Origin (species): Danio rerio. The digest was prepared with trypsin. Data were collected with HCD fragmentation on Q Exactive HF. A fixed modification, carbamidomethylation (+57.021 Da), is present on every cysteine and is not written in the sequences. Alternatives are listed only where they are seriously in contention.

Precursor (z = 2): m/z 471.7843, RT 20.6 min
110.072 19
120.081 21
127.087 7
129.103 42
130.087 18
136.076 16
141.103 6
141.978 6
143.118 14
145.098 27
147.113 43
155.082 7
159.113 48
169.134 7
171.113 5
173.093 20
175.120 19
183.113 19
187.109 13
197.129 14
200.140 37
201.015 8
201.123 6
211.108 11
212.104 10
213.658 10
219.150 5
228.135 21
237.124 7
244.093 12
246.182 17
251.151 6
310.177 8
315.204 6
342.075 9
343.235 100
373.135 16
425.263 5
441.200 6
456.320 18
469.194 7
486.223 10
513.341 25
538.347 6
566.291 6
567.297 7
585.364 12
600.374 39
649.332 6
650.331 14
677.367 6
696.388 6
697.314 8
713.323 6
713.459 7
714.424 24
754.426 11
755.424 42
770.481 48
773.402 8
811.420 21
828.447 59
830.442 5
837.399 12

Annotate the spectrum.
147.113 = y_1 +K, 246.182 = y_2 +V, 513.341 = y_5 +PGI, 600.374 = y_6 +S, 713.459 = y_7 +I, 770.481 = y_8 +G, 173.093 = b_2 +AT, 129.103 = y_1-18, 130.087 = y_1-17, 155.082 = b_2-18, 212.104 = b_3-18, 566.291 = b_7-18, 145.098 = a_2

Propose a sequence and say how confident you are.
- ATGISPGIVK, probability 0.98
Probable second peptide in the scan: INEEIPVK (2+), giving 228.135 = b_2, 343.235 = y_3, 456.320 = y_4, 486.223 = b_4, 585.364 = y_5, 828.447 = y_7